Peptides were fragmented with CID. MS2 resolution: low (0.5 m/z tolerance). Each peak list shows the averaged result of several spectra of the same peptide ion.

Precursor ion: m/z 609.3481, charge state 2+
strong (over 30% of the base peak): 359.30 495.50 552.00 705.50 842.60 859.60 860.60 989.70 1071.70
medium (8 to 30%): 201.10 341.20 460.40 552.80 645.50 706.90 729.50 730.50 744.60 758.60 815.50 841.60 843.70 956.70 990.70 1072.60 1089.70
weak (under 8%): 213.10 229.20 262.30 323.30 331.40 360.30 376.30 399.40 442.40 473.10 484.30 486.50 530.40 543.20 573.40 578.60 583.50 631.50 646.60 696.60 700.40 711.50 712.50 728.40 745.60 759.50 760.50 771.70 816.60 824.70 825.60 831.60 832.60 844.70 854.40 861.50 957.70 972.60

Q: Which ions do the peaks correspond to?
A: a(2) = 201.10, b(2) = 229.20, y(2) = 262.30, y(3)-H2O = 341.20, y(3) = 359.30, y(3) 13C = 360.30, b(3) = 376.30, y(4)-H2O = 442.40, y(4) = 460.40, y(8)++ = 495.50, y(9)++ = 552.00, y(5) = 573.40, b(5) = 645.50, b(5) 13C = 646.60, y(6)-H2O = 711.50, y(6)-NH3 = 712.50, y(6) = 729.50, b(6) = 758.60, b(6) 13C = 759.50, y(7)-H2O = 824.70, a(7) = 831.60, b(7)-H2O = 841.60, y(7) = 842.60, y(7) 13C = 843.70, b(7) = 859.60, b(7) 13C = 860.60, b(8) = 956.70, b(8) 13C = 957.70, y(8)-NH3 = 972.60, y(8) = 989.70, y(8) 13C = 990.70, b(9) = 1071.70, b(9) 13C = 1072.60

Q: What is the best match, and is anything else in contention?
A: DLFIRITPDK
Confidence in the match: 0.99